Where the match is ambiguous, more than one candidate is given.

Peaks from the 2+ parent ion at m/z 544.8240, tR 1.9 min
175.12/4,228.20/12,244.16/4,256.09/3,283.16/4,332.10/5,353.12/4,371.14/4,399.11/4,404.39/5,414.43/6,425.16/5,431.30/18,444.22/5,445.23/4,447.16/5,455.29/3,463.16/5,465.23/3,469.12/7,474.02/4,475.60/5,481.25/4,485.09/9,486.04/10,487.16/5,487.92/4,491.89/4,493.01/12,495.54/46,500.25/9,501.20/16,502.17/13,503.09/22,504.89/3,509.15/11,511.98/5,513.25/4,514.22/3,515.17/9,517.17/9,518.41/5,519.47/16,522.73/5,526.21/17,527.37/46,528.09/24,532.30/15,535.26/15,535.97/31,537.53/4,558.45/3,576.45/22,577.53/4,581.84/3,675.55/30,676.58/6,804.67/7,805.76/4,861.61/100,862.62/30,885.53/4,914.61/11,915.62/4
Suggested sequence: VKGEVTATKR (prob. 0.99)
PTMs: none
Formula: C46H85N15O15
Precursor neutral mass: 1087.633 Da
Order not shown by the fragments: T6-A7, T8-K9
Fragment matches:
175.12/4 [y1],228.20/12 [b2],244.16/4 [?],256.09/3 [?],283.16/4 [?],332.10/5 [?],353.12/4 [?],371.14/4 [?],399.11/4 [?],404.39/5 [y3],414.43/6 [b4],425.16/5 [?],431.30/18 [y8²⁺],444.22/5 [?],445.23/4 [?],447.16/5 [?],455.29/3 [?],463.16/5 [?],465.23/3 [?],469.12/7 [?],474.02/4 [?],475.60/5 [?],481.25/4 [?],485.09/9 [?],486.04/10 [?],487.16/5 [?],487.92/4 [?],491.89/4 [?],493.01/12 [?],495.54/46 [y9²⁺],500.25/9 [?],501.20/16 [?],502.17/13 [?],503.09/22 [?],504.89/3 [?],509.15/11 [?],511.98/5 [?],513.25/4 [?],514.22/3 [?],515.17/9 [?],517.17/9 [?],518.41/5 [?],519.47/16 [?],522.73/5 [?],526.21/17 [?],527.37/46 [?],528.09/24 [?],532.30/15 [?],535.26/15 [?],535.97/31 [p-H2O²⁺],537.53/4 [?],558.45/3 [y5-H2O],576.45/22 [y5],577.53/4 [y5 isotope],581.84/3 [?],675.55/30 [y6],676.58/6 [y6 isotope],804.67/7 [y7],805.76/4 [y7 isotope],861.61/100 [y8],862.62/30 [y8 isotope],885.53/4 [?],914.61/11 [b9],915.62/4 [b9 isotope]

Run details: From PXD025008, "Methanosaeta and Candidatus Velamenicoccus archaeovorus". Sample details: run type: fraction series; organism: Methanosaeta and Candidatus Velamenicoccus archaeovorus (enrichment culture); material: cells; medium: methanogenic medium with limonene as carbon source; fraction: gel slice 10. Protease used: trypsin. Recorded with CID fragmentation (instrument: LTQ Orbitrap Velos). The fragment scans are low resolution (about ±0.5 m/z).